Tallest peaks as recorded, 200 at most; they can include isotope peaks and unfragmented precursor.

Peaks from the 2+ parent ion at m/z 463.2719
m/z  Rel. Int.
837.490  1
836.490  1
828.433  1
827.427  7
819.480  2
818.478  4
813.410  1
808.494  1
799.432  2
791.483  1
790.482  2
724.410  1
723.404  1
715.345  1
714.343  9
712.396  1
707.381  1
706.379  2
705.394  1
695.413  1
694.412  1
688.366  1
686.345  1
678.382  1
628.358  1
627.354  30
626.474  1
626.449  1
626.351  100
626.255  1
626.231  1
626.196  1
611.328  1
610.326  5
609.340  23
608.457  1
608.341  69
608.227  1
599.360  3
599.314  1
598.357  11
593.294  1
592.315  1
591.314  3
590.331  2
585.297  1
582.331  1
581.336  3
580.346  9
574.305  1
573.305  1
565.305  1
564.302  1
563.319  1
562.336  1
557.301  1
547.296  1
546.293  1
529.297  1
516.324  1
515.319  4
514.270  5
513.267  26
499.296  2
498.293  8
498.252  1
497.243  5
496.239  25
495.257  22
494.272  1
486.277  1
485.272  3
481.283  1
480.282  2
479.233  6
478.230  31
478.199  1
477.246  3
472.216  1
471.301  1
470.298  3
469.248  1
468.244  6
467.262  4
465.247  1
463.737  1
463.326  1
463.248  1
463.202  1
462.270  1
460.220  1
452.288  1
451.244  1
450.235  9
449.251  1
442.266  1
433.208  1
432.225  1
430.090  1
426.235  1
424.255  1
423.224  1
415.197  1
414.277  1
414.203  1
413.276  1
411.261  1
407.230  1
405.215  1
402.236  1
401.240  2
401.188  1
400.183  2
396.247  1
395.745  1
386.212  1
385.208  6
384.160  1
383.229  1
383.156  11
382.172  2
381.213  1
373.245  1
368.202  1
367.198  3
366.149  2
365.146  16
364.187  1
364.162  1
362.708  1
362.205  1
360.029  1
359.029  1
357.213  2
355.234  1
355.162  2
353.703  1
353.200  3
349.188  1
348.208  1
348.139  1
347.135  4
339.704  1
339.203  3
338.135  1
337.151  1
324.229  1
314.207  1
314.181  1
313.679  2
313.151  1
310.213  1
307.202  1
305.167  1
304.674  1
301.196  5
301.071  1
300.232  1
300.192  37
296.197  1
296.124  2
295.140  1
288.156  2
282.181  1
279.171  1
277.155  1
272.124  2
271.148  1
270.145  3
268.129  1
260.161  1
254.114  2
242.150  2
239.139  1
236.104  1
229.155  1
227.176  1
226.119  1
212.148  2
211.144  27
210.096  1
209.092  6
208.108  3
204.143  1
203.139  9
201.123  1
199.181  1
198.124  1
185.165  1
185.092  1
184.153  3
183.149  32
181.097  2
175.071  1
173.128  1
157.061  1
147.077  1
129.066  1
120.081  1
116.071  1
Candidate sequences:
- QPSSLLPLA (prob. 99%)
Molecular formula: C42H72N10O13 | Theoretical neutral mass: 924.5280 Da | Precursor mass error: +1.3 ppm | Protein's organism: Homo sapiens | Stretches of unproven order: Q1-P2
Fragment annotation: 203.139: y(2) | 300.192: y(3) | 413.276: y(4) | 226.119: b(2) | 313.151: b(3) | 400.183: b(4) | 513.267: b(5) | 626.351: b(6) | 723.404: b(7) | 836.490: b(8) | 282.181: y(3)-H2O | 208.108: b(2)-H2O | 209.092: b(2)-NH3 | 295.140: b(3)-H2O | 296.124: b(3)-NH3 | 382.172: b(4)-H2O | 383.156: b(4)-NH3 | 495.257: b(5)-H2O | 496.239: b(5)-NH3 | 608.341: b(6)-H2O | 705.394: b(7)-H2O | 706.379: b(7)-NH3 | 818.478: b(8)-H2O | 198.124: a(2) | 485.272: a(5) | 598.357: a(6) | 695.413: a(7) | 808.494: a(8) | 147.077: int. SS-CO | 157.061: int. SS-H2O | 173.128: int. SL-CO | 175.071: int. SS | 183.149: int. LP-CO | 185.092: int. PS | 199.181: int. LL-CO | 201.123: int. SL | 211.144: int. LP | 227.176: int. LL | 254.114: int. PSS-H2O | 270.145: int. SSL-H2O | 272.124: int. PSS | 288.156: int. SSL | 296.197: int. SLL-H2O | 314.207: int. SLL | 324.229: int. LLP | 385.208: int. PSSL | 401.240: int. SSLL | 411.261: int. SLLP | 498.293: int. PSSLL | 184.153: int. LP-CO iso1 | 204.143: y(2) iso1 | 210.096: b(2)-NH3 iso1 | 212.148: int. LP iso1 | 271.148: int. SSL-H2O iso1 | 301.196: y(3) iso1 | 384.160: b(4)-NH3 iso1 | 386.212: int. PSSL iso1 | 401.188: b(4) iso1 | 414.277: y(4) iso1 | 486.277: a(5) iso1 | 497.243: b(5)-NH3 iso1 | 499.296: int. PSSLL iso1 | 514.270: b(5) iso1 | 599.360: a(6) iso1 | 609.340: b(6)-H2O iso1 | 627.354: b(6) iso1 | 628.358: b(6) iso2 | 707.381: b(7)-NH3 iso1 | 724.410: b(7) iso1 | 819.480: b(8)-H2O iso1 | 837.490: b(8) iso1

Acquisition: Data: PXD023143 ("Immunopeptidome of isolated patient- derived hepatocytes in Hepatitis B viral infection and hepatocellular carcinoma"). The sample originates from Homo sapiens. Experimental condition: extract: HLA-I bound peptides (immunoprecipitation). These peptides were analyzed without prior protease digestion. Recorded with HCD fragmentation (instrument: Orbitrap Fusion Lumos).